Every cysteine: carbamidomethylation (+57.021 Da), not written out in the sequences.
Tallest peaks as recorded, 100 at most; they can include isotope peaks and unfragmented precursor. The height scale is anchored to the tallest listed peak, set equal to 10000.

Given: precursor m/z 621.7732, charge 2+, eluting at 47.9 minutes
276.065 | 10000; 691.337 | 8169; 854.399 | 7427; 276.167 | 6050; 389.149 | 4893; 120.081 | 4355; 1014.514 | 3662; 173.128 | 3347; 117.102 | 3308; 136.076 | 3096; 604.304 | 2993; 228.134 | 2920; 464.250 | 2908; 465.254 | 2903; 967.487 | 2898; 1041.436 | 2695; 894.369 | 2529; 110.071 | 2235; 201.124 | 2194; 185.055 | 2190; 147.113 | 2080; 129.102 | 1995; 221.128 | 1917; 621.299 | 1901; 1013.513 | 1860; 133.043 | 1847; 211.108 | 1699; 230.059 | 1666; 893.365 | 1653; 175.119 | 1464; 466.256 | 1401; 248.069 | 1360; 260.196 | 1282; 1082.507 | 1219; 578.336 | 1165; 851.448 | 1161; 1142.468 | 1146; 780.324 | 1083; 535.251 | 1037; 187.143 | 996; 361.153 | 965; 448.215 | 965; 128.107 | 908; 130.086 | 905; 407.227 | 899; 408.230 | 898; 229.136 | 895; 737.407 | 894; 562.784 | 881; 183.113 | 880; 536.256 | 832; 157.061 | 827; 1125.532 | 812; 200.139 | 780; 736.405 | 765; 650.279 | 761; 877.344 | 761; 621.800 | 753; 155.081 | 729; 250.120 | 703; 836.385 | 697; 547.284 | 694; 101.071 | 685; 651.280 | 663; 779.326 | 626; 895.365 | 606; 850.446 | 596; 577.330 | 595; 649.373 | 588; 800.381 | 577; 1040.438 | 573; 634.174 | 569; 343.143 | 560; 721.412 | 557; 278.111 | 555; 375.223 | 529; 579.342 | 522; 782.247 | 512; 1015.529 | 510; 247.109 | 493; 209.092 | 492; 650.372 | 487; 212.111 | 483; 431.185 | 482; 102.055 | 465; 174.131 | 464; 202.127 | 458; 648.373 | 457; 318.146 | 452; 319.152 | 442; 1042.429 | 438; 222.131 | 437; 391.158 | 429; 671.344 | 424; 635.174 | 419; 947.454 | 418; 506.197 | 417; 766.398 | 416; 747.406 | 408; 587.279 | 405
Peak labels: 133.04 is a1, 136.08 is imm. Y, 175.12 is y1, 248.07 is a2, 276.07 is b2, 276.17 is y2, 361.15 is a3, 389.15 is b3, 431.19 is y4-NH3, 448.22 is y4, 547.28 is y5, 587.28 is y6-NH3, 604.30 is y6, 691.34 is y7, 836.39 is y8-H2O, 854.40 is y8, 967.49 is y9, 1082.51 is y10
Putative peptide: CDLYSGVGDTR
How sure: 99%
Precursor neutral mass: 1241.532 Da; Stretches of unproven order: G8-D9

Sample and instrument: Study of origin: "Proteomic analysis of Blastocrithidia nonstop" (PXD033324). Sample details: organism: Blastocrithidia nonstop; strain: p57; material: cells; extract: tryptic peptides (FASP). Digestion: trypsin. Instrument = LTQ Orbitrap Elite; fragmentation = HCD.